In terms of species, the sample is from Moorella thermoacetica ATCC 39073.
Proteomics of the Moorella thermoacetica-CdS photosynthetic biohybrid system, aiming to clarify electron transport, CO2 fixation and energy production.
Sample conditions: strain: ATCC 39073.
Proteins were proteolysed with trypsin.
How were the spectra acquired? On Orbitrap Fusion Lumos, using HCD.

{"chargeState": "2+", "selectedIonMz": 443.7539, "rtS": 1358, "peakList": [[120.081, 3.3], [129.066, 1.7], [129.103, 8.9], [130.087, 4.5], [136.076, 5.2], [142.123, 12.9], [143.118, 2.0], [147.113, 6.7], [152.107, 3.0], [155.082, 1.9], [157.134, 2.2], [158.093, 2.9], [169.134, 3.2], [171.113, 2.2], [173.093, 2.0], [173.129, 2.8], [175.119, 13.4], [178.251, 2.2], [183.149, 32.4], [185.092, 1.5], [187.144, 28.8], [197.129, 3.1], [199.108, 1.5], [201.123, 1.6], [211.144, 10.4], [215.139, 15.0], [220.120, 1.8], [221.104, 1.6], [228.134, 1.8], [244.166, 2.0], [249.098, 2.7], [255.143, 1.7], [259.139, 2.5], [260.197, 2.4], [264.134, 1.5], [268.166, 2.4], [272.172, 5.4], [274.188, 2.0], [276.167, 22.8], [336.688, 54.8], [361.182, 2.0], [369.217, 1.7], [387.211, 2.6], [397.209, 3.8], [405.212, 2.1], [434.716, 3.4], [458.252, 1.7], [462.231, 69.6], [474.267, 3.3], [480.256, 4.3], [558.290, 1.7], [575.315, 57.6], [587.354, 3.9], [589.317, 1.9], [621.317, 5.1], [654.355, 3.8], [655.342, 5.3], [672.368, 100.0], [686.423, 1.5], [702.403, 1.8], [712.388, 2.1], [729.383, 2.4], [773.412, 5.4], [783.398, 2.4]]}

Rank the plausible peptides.
ITPLGETR (prob. 99%)

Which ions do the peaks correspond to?
internal LG-CO	143.118
y1-NH3	158.093
internal LG	171.113
y1	175.119
internal PL-CO	183.149
a2	187.144
b2-H2O	197.129
internal TP	199.108
internal PL	211.144
b2	215.139
y2-NH3	259.139
internal PLG	268.166
y2	276.167
y6(2+)	336.688
internal TPLG	369.217
y7(2+)	387.211
internal PLGE	397.209
y3	405.212
y4	462.231
y5-NH3	558.290
y5	575.315
y6-H2O	654.355
y6-NH3	655.342
y6	672.368
b7	712.388
y7	773.412

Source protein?
Ferredoxin (Moth_1200, Q2RJ75), residues 193 to 200; the same sequence is also encoded elsewhere (other genes: 2).

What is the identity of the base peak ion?
m/z 672.368 = y6; the last 6 residues (PLGETR), charge 1+.